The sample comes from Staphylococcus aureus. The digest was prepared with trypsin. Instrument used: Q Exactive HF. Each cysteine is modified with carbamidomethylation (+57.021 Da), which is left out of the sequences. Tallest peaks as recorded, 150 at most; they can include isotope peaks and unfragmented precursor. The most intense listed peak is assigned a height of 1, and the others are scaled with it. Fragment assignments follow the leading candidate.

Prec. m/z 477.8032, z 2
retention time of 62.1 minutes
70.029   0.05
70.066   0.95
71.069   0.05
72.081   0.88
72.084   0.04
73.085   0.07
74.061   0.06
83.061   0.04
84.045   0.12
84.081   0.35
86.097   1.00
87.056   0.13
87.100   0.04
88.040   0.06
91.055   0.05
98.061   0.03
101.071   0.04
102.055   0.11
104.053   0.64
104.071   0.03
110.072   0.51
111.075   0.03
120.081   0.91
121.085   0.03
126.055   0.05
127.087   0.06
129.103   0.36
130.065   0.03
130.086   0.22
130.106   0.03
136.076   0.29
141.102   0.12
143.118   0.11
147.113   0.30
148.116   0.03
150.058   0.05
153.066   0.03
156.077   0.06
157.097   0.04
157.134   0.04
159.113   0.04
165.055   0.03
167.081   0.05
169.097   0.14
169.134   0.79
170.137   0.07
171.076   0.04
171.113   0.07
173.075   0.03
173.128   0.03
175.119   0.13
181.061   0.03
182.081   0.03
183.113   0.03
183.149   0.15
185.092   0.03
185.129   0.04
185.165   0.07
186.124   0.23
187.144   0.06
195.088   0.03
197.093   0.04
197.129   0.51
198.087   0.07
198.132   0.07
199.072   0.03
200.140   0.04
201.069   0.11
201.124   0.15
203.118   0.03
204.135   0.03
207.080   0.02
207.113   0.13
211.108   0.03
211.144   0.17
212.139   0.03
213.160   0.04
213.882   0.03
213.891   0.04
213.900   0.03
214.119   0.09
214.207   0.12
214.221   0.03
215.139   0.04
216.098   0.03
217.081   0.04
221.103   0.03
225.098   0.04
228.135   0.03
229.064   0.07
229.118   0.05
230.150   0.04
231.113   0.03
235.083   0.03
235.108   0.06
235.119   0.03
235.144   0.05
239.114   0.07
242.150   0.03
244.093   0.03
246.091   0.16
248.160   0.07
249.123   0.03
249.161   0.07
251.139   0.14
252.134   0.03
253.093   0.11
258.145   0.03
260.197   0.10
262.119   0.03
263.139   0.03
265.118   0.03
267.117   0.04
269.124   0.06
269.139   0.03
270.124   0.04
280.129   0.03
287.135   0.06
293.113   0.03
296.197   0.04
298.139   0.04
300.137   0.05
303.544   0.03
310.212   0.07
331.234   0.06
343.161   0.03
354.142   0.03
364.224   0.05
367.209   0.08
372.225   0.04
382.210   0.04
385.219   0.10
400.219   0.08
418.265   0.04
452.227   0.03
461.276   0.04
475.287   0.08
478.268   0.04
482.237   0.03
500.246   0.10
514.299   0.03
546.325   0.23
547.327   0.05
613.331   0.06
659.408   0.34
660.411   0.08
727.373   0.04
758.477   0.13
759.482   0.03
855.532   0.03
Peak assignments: y(1) +K = 147.113, y(2) +L = 260.197, y(3) +A = 331.234, y(4) +S = 418.265, y(5) +G = 475.287, y(6) +A = 546.325, y(7) +I = 659.408, y(8) +V = 758.477, y(9) +P = 855.532, b(2) +VP = 197.129, b(3) +V = 296.197, y(1)-H2O = 129.103, y(1)-NH3 = 130.086, a(2) = 169.134, IA-CO internal = 157.134, IA internal = 185.129, VI-CO internal = 185.165, AGS-H2O internal = 198.087, VI internal = 213.160, AGS internal = 216.098, IAG internal = 242.150, AGSA internal = 287.135, PVI internal = 310.212, imm(P) = 70.066, imm(V) = 72.081, imm(K-NH3) = 84.081, imm(L/I) = 86.097, imm(P) 13C = 71.069, imm(V) 13C = 73.085, imm(L/I) 13C = 87.100, y(1)-H2O 13C = 130.106, y(1) 13C = 148.116, a(2) 13C = 170.137, b(2) 13C = 198.132, y(6) 13C = 547.327, y(7) 13C = 660.411, y(8) 13C = 759.482
Call: VPVIAGSALK
Posterior probability: 99%
Mods: none | Explained intensity: 47% | Bonds covered: 9 of 9 | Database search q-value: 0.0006 | Protein: Elongation factor Tu (tuf, P64028) | Position in protein: 168-177 | Protein's organism: Staphylococcus aureus | Observed mass: 953.592 Da | Specificity: one end was not made by the enzyme | Residues the ladder does not order: none